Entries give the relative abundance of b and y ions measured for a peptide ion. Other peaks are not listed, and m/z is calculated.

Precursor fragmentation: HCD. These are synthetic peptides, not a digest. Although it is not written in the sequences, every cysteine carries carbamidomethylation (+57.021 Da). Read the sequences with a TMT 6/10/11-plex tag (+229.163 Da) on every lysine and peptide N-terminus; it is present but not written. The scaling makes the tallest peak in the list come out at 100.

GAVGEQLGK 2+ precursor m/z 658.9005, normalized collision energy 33
peak(287.192, 17) b(1)
peak(358.229, 66) b(2)
peak(376.276, 94) y(1)
peak(433.297, 100) y(2)
peak(457.297, 55) b(3)
peak(546.381, 52) y(3)
peak(643.361, 54) b(5)
peak(674.440, 25) y(4)
peak(771.420, 61) b(6)
peak(860.504, 98) y(6)
peak(884.504, 30) b(7)
peak(959.572, 57) y(7)

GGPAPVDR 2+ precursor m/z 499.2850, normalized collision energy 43
peak(175.119, 100) y(1)
peak(287.192, 9) b(1)
peak(290.146, 5) y(2)
peak(344.213, 17) b(2)
peak(441.266, 7) b(3)
peak(486.267, 12) y(4)
peak(512.303, 73) b(4)
peak(654.357, 5) y(6)
peak(708.424, 9) b(6)
peak(711.378, 7) y(7)
peak(823.451, 19) b(7)

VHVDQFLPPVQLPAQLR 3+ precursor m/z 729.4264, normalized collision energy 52
peak(175.119, 20) y(1)
peak(233.652, 29) b(2)++
peak(283.187, 8) b(3)++
peak(288.203, 4) y(2)
peak(329.239, 79) b(1)
peak(340.700, 65) b(4)++
peak(404.729, 12) b(5)++
peak(416.262, 2) y(3)
peak(466.298, 100) b(2)
peak(487.299, 3) y(4)
peak(565.366, 11) b(3)
peak(584.352, 22) y(5)
peak(680.393, 37) b(4)
peak(681.393, 12) b(10)++
peak(697.436, 10) y(6)
peak(808.451, 8) b(5)
peak(825.494, 5) y(7)
peak(924.562, 4) y(8)
peak(1021.615, 4) y(9)
peak(1118.668, 3) y(10)

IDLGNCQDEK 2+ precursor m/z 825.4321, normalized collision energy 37
peak(343.254, 23) b(1)
peak(376.276, 47) y(1)
peak(458.281, 100) b(2)
peak(505.318, 52) y(2)
peak(571.365, 17) b(3)
peak(620.345, 13) y(3)
peak(628.387, 12) b(4)
peak(742.430, 17) b(5)
peak(748.404, 8) y(4)
peak(902.460, 7) b(6)
peak(908.435, 10) y(5)
peak(1022.477, 7) y(6)
peak(1030.519, 7) b(7)
peak(1079.499, 20) y(7)
peak(1145.546, 24) b(8)
peak(1192.583, 17) y(8)
peak(1274.588, 7) b(9)
peak(1307.610, 13) y(9)

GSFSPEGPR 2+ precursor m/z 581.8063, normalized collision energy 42
peak(175.119, 38) y(1)
peak(272.172, 10) y(2)
peak(287.192, 13) b(1)
peak(329.193, 100) y(3)
peak(374.224, 22) b(2)
peak(458.236, 2) y(4)
peak(521.292, 35) b(3)
peak(555.289, 13) y(5)
peak(608.324, 71) b(4)
peak(642.321, 8) y(6)
peak(705.377, 2) b(5)
peak(789.389, 5) y(7)
peak(834.419, 30) b(6)
peak(876.421, 6) y(8)
peak(891.441, 13) b(7)

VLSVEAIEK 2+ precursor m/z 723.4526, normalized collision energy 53
peak(329.239, 100) b(1)
peak(376.276, 21) y(1)
peak(442.323, 38) b(2)
peak(505.318, 9) y(2)
peak(529.355, 36) b(3)
peak(618.402, 3) y(3)
peak(628.423, 9) b(4)
peak(689.440, 3) y(4)
peak(757.466, 16) b(5)
peak(828.503, 3) b(6)

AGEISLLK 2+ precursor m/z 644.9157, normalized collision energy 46
peak(301.207, 25) b(1)
peak(358.229, 24) b(2)
peak(376.276, 45) y(1)
peak(487.271, 100) b(3)
peak(489.360, 24) y(2)
peak(600.355, 33) b(4)
peak(602.444, 9) y(3)
peak(687.387, 50) b(5)
peak(689.476, 13) y(4)
peak(800.472, 13) b(6)
peak(802.560, 3) y(5)
peak(913.556, 4) b(7)
peak(988.624, 2) y(7)

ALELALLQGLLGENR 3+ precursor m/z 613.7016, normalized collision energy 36
peak(175.119, 8) y(1)
peak(289.162, 12) y(2)
peak(414.291, 4) b(2)
peak(418.204, 6) y(3)
peak(475.226, 33) y(4)
peak(543.334, 20) b(3)
peak(588.310, 24) y(5)
peak(656.418, 33) b(4)
peak(701.394, 10) y(6)
peak(727.455, 100) b(5)
peak(758.416, 53) y(7)
peak(840.539, 59) b(6)
peak(886.474, 31) y(8)
peak(953.623, 12) b(7)
peak(999.558, 12) y(9)
peak(1138.703, 2) b(9)

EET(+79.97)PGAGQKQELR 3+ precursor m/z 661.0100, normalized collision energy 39
peak(175.119, 54) y(1)
peak(288.203, 41) y(2)
peak(359.213, 21) b(1)
peak(417.246, 3) y(3)
peak(451.785, 2) y(5)++
peak(488.255, 21) b(2)
peak(515.814, 3) y(6)++
peak(544.325, 8) y(7)++
peak(545.304, 7) y(4)
peak(579.843, 8) y(8)++
peak(608.354, 5) y(9)++
peak(656.880, 100) y(10)++
peak(669.269, 3) b(3)
peak(823.344, 1) b(5)
peak(847.414, 2) b(11)++
peak(903.956, 2) b(12)++
peak(1215.701, 1) y(9)
peak(1312.753, 2) y(10)

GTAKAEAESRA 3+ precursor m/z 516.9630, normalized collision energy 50
peak(246.156, 7) y(2)
peak(287.192, 16) b(1)
peak(333.188, 92) y(3)
peak(388.239, 30) b(2)
peak(408.771, 42) b(4)++
peak(444.289, 27) b(5)++
peak(459.276, 45) b(3)
peak(462.231, 38) y(4)
peak(508.811, 100) b(6)++
peak(533.268, 29) y(5)
peak(544.329, 21) b(7)++
peak(608.851, 9) b(8)++
peak(662.310, 21) y(6)
peak(733.348, 19) y(7)

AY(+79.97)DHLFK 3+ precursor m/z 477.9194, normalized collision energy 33
peak(376.276, 29) y(1)
peak(387.247, 5) y(4)++
peak(398.665, 100) b(4)++
peak(455.207, 15) b(5)++
peak(523.344, 97) y(2)
peak(528.741, 3) b(6)++
peak(544.237, 2) b(2)
peak(566.276, 1) y(6)++
peak(636.428, 28) y(3)
peak(659.264, 17) b(3)
peak(796.323, 15) b(4)

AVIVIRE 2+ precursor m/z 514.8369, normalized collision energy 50
peak(148.060, 5) y(1)
peak(301.207, 31) b(1)
peak(304.162, 7) y(2)
peak(400.276, 68) b(2)
peak(417.246, 6) y(3)
peak(441.310, 4) b(6)++
peak(513.360, 100) b(3)
peak(516.314, 6) y(4)
peak(612.428, 54) b(4)
peak(629.398, 7) y(5)
peak(725.512, 7) b(5)
peak(728.466, 7) y(6)

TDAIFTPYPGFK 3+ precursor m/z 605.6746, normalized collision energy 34
peak(339.213, 60) y(4)++
peak(376.276, 16) y(1)
peak(420.744, 4) y(5)++
peak(446.245, 7) b(2)
peak(469.271, 2) y(6)++
peak(517.282, 20) b(3)
peak(519.795, 2) y(7)++
peak(523.344, 16) y(2)
peak(580.366, 34) y(3)
peak(630.366, 49) b(4)
peak(677.418, 100) y(4)
peak(777.434, 30) b(5)
peak(840.482, 6) y(5)
peak(878.482, 31) b(6)
peak(937.534, 11) y(6)
peak(975.535, 2) b(7)
peak(1138.598, 7) b(8)

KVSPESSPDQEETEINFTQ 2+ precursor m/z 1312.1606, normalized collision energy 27
peak(147.076, 7) y(1)
peak(248.124, 29) y(2)
peak(395.193, 9) y(3)
peak(509.235, 22) y(4)
peak(587.428, 19) b(1)
peak(622.320, 12) y(5)
peak(686.497, 27) b(2)
peak(693.387, 11) b(9)++
peak(751.362, 4) y(6)
peak(757.417, 6) b(10)++
peak(773.529, 28) b(3)
peak(821.938, 9) b(11)++
peak(852.410, 7) y(7)
peak(886.459, 20) b(12)++
peak(936.983, 16) b(13)++
peak(999.624, 21) b(5)
peak(1001.505, 100) b(14)++
peak(1058.047, 78) b(15)++
peak(1086.656, 13) b(6)
peak(1115.068, 67) b(16)++
peak(1173.688, 35) b(7)
peak(1188.602, 54) b(17)++
peak(1238.554, 8) y(10)
peak(1239.126, 37) b(18)++
peak(1385.768, 25) b(9)
peak(1450.633, 4) y(12)
peak(1513.826, 4) b(10)
peak(1642.869, 5) b(11)
peak(1771.911, 3) b(12)